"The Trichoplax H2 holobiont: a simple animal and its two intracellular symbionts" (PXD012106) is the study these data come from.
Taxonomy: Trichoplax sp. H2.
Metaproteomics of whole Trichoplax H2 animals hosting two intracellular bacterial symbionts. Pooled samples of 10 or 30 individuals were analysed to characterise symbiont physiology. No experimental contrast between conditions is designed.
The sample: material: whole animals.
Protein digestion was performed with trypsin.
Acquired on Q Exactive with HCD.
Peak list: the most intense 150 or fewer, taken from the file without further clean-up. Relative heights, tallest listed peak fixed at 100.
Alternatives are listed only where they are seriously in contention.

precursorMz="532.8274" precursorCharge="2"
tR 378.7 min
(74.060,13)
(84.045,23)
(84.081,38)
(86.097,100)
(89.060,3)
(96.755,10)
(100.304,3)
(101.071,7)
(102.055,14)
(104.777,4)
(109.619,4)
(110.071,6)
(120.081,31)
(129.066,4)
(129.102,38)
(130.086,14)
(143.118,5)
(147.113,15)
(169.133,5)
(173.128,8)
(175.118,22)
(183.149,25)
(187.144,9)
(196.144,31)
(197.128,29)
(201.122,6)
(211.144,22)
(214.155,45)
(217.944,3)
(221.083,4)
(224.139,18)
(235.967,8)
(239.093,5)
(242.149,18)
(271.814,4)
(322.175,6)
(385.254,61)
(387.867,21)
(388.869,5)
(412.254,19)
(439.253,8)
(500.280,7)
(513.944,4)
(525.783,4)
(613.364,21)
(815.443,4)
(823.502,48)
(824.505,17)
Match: QLPLIDPLR 99%
Chemical formula: C49H85N13O13 | Error: +1.2 ppm | Order not shown by the fragments: Q1-L2, P3-L4, P7-L8
Identified fragments: 84.045 -> imm(Q-NH3) | 86.097 -> imm(L/I) | 101.071 -> a1 | 175.118 -> y1 | 183.149 -> internal-LP-CO | 211.144 -> internal-LP | 214.155 -> a2 | 224.139 -> b2-H2O | 242.149 -> b2 | 322.175 -> b3-NH3 | 385.254 -> y3 | 412.254 -> y7²⁺ | 439.253 -> internal-PLID | 500.280 -> y4 | 613.364 -> y5 | 823.502 -> y7 | 824.505 -> y7 iso1